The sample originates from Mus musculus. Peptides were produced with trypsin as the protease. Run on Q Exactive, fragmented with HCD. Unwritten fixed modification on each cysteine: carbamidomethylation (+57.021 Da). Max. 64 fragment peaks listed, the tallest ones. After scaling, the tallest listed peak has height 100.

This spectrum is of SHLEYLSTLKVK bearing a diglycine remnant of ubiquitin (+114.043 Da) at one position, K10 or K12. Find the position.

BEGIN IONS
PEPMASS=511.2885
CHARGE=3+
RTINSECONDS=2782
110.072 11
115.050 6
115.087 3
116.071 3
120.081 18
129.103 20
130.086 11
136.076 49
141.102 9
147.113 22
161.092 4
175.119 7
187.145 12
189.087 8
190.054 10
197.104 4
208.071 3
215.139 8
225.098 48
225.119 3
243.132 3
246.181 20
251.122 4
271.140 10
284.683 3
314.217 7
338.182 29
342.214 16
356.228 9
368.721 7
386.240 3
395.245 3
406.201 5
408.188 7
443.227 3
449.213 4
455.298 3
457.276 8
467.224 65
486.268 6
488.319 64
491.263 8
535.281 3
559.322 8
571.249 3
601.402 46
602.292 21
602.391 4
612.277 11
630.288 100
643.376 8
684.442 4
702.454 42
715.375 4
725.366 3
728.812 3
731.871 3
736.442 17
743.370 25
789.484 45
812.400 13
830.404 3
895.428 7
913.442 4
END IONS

Fits K10, not K12: y1 at 147.113 and y2 at 246.181. The modification is located at K10, i.e. SHLEYLSTLK[+114.0429]VK.

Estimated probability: 0.99
Ion assignments: b5 (630.288) | b4 (467.224) | y3 (488.319) | imm(Y) (136.076) | b2 (225.098) | y4 (601.402) | y6 (789.484) | y5 (702.454) | b3 (338.182) | b6 (743.370) | y1 (147.113) | a5 (602.292) | y1-H2O (129.103) | y2 (246.181) | internal-K[+114.0429]V (342.214) | b7-H2O (812.400) | internal-TL-CO (187.145) | y1-NH3 (130.086) | b5-H2O (612.277) | imm(H) (110.072) | internal-LK[+114.0429] (356.228) | internal-TL (215.139) | internal-ST (189.087) | internal-TLK[+114.0429] (457.276) | internal-K[+114.0429]V-CO (314.217) | b8-H2O (913.442) | a2 (197.104) | internal-ST-CO (161.092) | a6 (715.375) | b4-H2O (449.213) | y5-H2O (684.442) | internal-LK[+114.0429]V (455.298) | b6-H2O (725.366) | y6-H2O++ (386.240) | internal-LE (243.132) | y6++ (395.245) | b7 (830.404)